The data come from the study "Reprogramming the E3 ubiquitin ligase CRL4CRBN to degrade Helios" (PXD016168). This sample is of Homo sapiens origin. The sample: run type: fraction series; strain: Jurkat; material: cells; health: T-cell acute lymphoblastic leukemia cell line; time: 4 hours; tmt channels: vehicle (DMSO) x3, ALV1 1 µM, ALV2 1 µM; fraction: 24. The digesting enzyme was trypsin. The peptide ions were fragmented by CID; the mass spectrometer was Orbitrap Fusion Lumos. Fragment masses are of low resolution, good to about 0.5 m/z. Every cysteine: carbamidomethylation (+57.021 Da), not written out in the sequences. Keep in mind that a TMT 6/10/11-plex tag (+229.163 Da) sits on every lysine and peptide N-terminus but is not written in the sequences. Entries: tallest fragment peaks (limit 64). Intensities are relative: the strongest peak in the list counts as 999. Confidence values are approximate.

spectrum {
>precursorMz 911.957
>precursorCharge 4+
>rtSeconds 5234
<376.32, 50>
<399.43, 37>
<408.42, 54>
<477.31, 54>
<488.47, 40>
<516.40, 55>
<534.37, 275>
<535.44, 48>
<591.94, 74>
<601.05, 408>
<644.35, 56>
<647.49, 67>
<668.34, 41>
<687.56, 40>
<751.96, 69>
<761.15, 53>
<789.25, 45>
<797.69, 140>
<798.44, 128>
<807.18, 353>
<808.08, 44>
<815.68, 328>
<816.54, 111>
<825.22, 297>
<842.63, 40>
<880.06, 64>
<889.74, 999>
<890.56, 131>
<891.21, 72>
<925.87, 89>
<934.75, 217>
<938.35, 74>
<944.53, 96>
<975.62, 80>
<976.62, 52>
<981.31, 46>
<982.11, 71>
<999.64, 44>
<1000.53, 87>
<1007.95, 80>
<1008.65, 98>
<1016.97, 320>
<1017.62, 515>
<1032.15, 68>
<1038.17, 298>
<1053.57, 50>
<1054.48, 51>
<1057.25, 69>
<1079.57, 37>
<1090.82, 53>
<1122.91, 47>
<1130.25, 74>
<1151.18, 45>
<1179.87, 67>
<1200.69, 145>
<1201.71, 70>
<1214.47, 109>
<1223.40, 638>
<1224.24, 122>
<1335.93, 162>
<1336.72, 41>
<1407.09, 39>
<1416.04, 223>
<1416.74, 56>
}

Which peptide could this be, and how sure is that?
AATQSHSISSSSFGAEPSAPGGGGSPGACPALGTK (near certain, 99%)

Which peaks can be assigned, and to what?
376.32 y1, 408.42 y6^2, 477.31 y2, 488.47 y7^2, 516.40 y3-H2O, 534.37 y3, 535.44 y3 M+1, 647.49 y4, 687.56 b12^2, 761.15 b13^2, 798.44 y6-NH3, 807.18 y16^2, 815.68 y6, 816.54 y6 M+1, 825.22 b15^2 or b6, 842.63 y17^2, 889.74 b16^2, 925.87 y19-H2O^2 or y19-NH3^2, 934.75 y19^2, 975.62 y7, 976.62 y7 M+1, 1007.95 b19-H2O^2, 1016.97 b19^2, 1151.18 b23^2, 1200.69 y10, 1201.71 y10 M+1, 1223.40 b25^2 or y25^2, 1335.93 b28^2, 1416.04 b29^2

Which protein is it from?
Reticulon-3 (RTN3, O95197), residues 6 to 40.

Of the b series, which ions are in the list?
b12, b13, b16, b19, b23, b28 and b29.

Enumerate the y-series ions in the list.
y1, y2, y3, y4, y6, y7, y10, y16, y17 and y19.

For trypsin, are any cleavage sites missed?
No site was missed.